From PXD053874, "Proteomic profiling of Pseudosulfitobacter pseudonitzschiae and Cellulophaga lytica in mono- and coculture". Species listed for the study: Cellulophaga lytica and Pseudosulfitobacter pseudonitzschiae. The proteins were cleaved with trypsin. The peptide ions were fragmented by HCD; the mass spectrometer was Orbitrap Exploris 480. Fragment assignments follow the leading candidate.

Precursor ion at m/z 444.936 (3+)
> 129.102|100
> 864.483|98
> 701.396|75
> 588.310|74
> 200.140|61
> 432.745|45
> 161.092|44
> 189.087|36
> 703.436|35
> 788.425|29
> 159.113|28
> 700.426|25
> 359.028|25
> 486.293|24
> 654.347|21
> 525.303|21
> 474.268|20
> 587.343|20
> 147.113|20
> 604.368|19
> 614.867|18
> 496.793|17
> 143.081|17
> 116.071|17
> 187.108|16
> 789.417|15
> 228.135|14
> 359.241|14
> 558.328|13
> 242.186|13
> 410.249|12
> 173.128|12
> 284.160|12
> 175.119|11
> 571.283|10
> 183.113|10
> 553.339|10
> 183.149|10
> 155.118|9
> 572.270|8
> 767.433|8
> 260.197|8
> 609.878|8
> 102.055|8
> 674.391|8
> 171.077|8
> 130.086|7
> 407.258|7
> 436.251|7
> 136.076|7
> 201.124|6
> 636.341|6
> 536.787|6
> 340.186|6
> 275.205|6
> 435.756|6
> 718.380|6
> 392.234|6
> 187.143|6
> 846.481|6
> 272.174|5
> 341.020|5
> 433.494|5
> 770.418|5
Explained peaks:
147.113 → y_1 +K
275.205 → y_2 +K
525.303 → y_4 +SY
654.347 → y_5 +E
767.433 → y_6 +I
864.483 → y_7 +P
432.745 → y_7^2+
496.793 → y_8^2+ +K
553.339 → y_9^2+ +L
609.878 → y_10^2+ +L
228.135 → b_2 +NL
129.102 → y_1-18
130.086 → y_1-17
636.341 → y_5-18
846.481 → y_7-18
200.140 → a_2
340.186 → internal-PIE
718.380 → internal-PIESYK
102.055 → imm E
136.076 → imm Y
Proposed peptide: NLLKPIESYKK (99%)
Modifications: none
Monoisotopic mass: 1331.7813 Da
Precursor neutral mass: 1331.786 Da